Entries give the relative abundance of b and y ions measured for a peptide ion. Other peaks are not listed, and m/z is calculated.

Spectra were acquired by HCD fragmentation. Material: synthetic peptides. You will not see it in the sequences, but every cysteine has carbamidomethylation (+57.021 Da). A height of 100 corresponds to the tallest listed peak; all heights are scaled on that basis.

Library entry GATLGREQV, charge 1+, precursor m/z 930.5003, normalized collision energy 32
230.114 57 b3+
246.145 16 y2+
343.198 34 b4+
375.187 10 y3+
400.219 13 b5+
531.289 15 y4+
556.320 100 b6+
588.310 18 y5+
685.363 61 b7+
701.394 21 y6+
802.442 10 y7+
813.421 51 b8+

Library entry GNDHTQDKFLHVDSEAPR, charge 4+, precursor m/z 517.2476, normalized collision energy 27
172.072 11 b2+
175.119 3 y1+
272.172 11 y2+
343.209 19 y3+
387.193 12 y7++
431.871 30 b11+++
433.567 7 y11+++
455.723 13 y8++
464.893 12 b12+++
472.251 16 y4+
503.236 100 b13+++
512.265 11 y9++
525.205 4 b5+
532.246 3 b14+++
548.278 11 y14+++
559.283 57 y5+
575.261 6 b15+++
578.773 4 b10++
585.799 27 y10++
593.964 19 y15+++
598.940 4 b16+++
632.306 42 y16+++
647.302 84 b11++
674.310 84 y6+
707.360 9 y12++
768.291 9 b7+
773.379 14 y7+
821.913 5 y14++

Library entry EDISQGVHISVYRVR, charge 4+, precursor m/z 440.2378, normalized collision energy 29
175.119 7 y1+
245.077 8 b2+
343.870 23 y8+++
376.893 2 y9+++
390.230 14 y6++
395.900 13 y10+++
446.772 21 y7++
467.597 24 y12+++
515.301 43 y8++
564.835 11 y9++
593.346 100 y10++
593.352 100 y4+
657.375 11 y11++
700.891 28 y12++
779.452 7 y6+
892.536 1 y7+

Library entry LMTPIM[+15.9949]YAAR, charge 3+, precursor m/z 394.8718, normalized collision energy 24
175.119 10 y1+
245.132 3 b2+
246.156 29 y2+
314.150 8 y5++
317.193 43 y3+
419.218 4 y7++
443.232 7 b4+
469.742 3 y8++
480.257 100 y4+
556.316 2 b5+
627.292 18 y5+
740.376 3 y6+

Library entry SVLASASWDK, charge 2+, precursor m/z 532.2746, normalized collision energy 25
147.113 1 y1+
187.108 61 b2+
262.140 3 y2+
300.192 26 b3+
347.164 1 y6++
371.229 9 b4+
439.224 22 y8++
448.219 3 y3+
458.261 1 b5+
488.759 1 y9++
535.251 8 y4+
606.288 10 y5+
616.330 1 b7+
693.320 53 y6+
764.357 64 y7+
877.441 100 y8+

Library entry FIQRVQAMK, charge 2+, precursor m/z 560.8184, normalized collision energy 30
147.113 100 y1+
261.160 15 b2+
278.153 30 y2+
349.190 9 y3+
386.727 8 b6++
422.245 17 b7++
772.446 23 b6+
843.484 57 b7+
860.477 42 y7+
974.524 58 b8+

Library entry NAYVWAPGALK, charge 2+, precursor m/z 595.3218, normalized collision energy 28
147.113 2 y1+
186.087 31 b2+
260.197 2 y2+
331.234 1 y3+
349.151 79 b3+
371.716 2 y7++
388.255 1 y4+
421.250 2 y8++
448.219 14 b4+
485.308 55 y5+
502.782 2 y9++
556.345 32 y6+
634.298 2 b5+
705.336 2 b6+
742.425 100 y7+
802.388 1 b7+
841.493 57 y8+
1004.556 35 y9+
1075.594 1 y10+

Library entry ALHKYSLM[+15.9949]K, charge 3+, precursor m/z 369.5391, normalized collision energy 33
147.113 97 y1+
185.128 29 b2+
294.148 100 y2+
307.176 3 b5++
322.187 44 b3+
407.232 39 y3+
407.235 39 b7++
450.282 13 b4+
461.744 76 y7++
494.264 43 y4+
518.286 6 y8++
613.346 8 b5+
657.328 69 y5+
700.378 7 b6+
785.423 37 y6+

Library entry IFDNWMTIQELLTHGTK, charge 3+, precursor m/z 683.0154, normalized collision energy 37
147.113 86 y1+
261.160 42 b2+
305.182 76 y3+
442.241 76 y4+
543.289 100 y5+
656.373 63 y6+
769.457 74 y7+
898.499 67 y8+
1026.558 69 y9+
1139.642 65 y10+
1240.690 62 y11+